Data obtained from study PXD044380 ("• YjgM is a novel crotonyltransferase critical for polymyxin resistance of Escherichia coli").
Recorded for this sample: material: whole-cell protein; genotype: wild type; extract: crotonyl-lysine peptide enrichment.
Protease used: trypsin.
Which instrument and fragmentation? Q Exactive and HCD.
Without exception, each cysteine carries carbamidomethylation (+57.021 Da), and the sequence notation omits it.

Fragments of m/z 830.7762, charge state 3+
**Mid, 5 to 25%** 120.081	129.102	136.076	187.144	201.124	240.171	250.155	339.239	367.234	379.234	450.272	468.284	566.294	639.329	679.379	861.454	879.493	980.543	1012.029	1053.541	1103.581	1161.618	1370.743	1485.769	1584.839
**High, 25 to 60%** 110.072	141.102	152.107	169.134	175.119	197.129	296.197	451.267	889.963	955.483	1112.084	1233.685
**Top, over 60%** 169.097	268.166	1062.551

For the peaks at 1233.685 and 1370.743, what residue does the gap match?
The spacing of 137.058 matches histidine (H), whose residue mass is 137.059.

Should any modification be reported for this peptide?
Yes, it has crotonylation on K14.

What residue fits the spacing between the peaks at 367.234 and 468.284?
The gap amounts to 101.050; the matching residue is threonine (T) at residue mass 101.048.

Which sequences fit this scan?
APVVTIMGHVDHGK[Crotonyl]TSLLDYIR
Probability: 99%

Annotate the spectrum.
175.119 y1, 451.267 y3, 566.294 y4, 679.379 y5, 879.493 y7, 980.543 y8, 1233.685 y10, 1370.743 y11, 1485.769 y12, 1584.839 y13, 861.454 y14(2+), 889.963 y15(2+), 955.483 y16(2+), 1012.029 y17(2+), 1062.551 y18(2+), 1112.084 y19(2+), 1161.618 y20(2+), 169.097 b2, 268.166 b3, 367.234 b4, 468.284 b5, 1053.541 y18-H2O(2+), 1103.581 y19-NH3(2+), 250.155 b3-H2O, 450.272 b5-H2O, 141.102 a2, 240.171 a3, 339.239 a4, 169.134 internal-PV-CO, 197.129 internal-PV, 201.124 internal-VT, 296.197 internal-PVV, 110.072 H immonium, 136.076 Y immonium

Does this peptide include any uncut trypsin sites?
No, none.

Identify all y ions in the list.
y1, y3, y4, y5, y7, y8, y10, y11, y12, y13, y14, y15, y16, y17, y18, y19 and y20.